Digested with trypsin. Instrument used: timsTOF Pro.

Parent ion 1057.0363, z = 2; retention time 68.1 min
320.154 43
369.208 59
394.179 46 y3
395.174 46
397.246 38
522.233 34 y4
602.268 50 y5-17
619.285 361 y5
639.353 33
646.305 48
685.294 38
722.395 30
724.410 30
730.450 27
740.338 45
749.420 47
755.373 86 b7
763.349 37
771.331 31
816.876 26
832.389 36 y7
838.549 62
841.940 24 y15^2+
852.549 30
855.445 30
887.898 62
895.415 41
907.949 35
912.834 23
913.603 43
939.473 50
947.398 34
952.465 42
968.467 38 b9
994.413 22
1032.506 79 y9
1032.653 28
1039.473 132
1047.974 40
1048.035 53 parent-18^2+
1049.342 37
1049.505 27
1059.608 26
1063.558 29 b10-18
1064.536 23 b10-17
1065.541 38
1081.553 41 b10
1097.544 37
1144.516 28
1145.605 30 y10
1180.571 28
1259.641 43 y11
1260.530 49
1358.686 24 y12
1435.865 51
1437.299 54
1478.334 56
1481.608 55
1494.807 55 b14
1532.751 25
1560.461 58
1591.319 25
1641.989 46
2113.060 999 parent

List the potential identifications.
#1 TSNQPNLVNLSLNVPQSC[Carbamidomethyl]K (prob. 0.99)